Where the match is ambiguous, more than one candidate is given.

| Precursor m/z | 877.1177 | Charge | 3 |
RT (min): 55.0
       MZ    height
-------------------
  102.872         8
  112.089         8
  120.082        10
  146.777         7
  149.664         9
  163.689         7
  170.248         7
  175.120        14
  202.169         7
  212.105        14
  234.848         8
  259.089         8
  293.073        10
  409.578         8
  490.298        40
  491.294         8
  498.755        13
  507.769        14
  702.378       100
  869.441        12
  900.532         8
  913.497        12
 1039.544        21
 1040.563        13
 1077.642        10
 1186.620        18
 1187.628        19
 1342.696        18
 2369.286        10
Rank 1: (tmtpro)-ANPDPNTC(cam)LGVFGLSLYTTER - 0.90
Mods: a TMTpro tag on the N-terminus and carbamidomethylation on C8
Formula: C109[13C]7H182N28[15N]2O37S
Monoisotopic mass: 2628.3178 Da
Bond coverage: 7 of 20
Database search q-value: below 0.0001
Measured neutral mass: 2628.331 Da
Residues the ladder does not order: A1-N2, P3-D4, P5-L9, G10-V11, G13-L14, S15-E20
Peak annotations: Imm-R-NH3 112.09 | Imm-F 120.08 | y1 175.12 | NP internal 212.11 | b2 490.30 | b4 702.38 | y7 869.44 | y9 1039.54 | y10 1186.62 | y10 M+1 1187.63 | y12 1342.70

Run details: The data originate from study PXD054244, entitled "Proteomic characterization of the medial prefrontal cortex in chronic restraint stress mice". organism=Mus musculus. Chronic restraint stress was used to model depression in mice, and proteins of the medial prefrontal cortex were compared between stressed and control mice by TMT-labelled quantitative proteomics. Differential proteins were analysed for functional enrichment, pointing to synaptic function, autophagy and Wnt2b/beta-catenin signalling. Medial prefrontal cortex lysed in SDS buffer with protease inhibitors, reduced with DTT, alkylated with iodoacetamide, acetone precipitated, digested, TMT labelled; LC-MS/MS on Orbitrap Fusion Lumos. The sample: material: medial prefrontal cortex. enzyme=trypsin. Mass spectrometer used: Orbitrap Fusion Lumos.